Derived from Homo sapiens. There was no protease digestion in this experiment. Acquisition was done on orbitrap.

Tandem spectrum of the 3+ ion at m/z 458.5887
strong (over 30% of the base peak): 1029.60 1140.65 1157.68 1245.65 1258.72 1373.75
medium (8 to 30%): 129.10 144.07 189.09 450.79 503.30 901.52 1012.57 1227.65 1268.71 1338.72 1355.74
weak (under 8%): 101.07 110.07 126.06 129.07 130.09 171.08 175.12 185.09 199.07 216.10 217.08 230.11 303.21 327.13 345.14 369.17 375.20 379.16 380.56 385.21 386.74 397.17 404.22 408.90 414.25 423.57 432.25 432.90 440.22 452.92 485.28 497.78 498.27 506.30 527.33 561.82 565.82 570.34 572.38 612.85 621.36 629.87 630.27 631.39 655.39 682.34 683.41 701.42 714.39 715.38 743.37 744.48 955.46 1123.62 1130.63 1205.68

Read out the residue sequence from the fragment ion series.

The precursor, m/z 458.5887 with charge state 3+, has neutral mass 1372.744 Da.

y ladder (C-terminus first), start = water + proton (19.018):
y2 303.21: +284.19 = perhaps K + R (order unknown)
y3 432.25: +129.04 = E
y4 503.30: +71.05 = A
y5 631.39: +128.09 = K
y6 744.48: +113.09 = L/I
y 1157.68: +413.20 = an open gap
y 1258.72: +101.04 = T
Step from the final y ion to the whole peptide (MH+): 115.03 = D

b ions: N-terminus first, starting mass one proton (1.007):
b2 217.08: +216.07 = perhaps D + T, or E + S (order unknown)
b3 345.14: +128.06 = Q
b 743.37: +398.23 = an open gap
b 1227.65: +484.28 = an open gap
Step from the final b ion to the whole peptide (MH+ - H2O): 128.09 = K

Joining the ladders at b 345.14 and y 744.48: 285.14 = perhaps E + R, or V + W (order unknown)
Joining the ladders at b 1227.65 and y 303.21: 156.10 = R

Putting the steps together: DTQ(285.14 Da)LKAERK. This is not a full sequence. L stands for leucine or isoleucine, which have the same mass.

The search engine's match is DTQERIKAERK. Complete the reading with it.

- ER: calculated 285.144, observed 285.14
Total: 1372.742 Da calculated, 1372.744 Da from the precursor.

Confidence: 0.99
Interpreted peaks: 1157.68 = y9; 1373.75 = prec; 1140.65 = y9-NH3; 1258.72 = y10; 503.30 = y4; 189.09 = a2; 1227.65 = b10; 129.10 = y1-H2O; 450.79 = y7^2+; 631.39 = y5; 217.08 = b2; 230.11 = internal-TQ; 629.87 = y10^2+; 570.34 = y9-H2O^2+; 199.07 = b2-H2O; 414.25 = y3-H2O; 743.37 = b6; 621.36 = y10-NH3^2+; 527.33 = internal-ERIK; 432.25 = y3; 345.14 = b3; 130.09 = y1-NH3; 452.92 = prec-NH3^3+; 744.48 = y6; 327.13 = b3-H2O; 303.21 = y2; 485.28 = y4-H2O; 715.38 = a6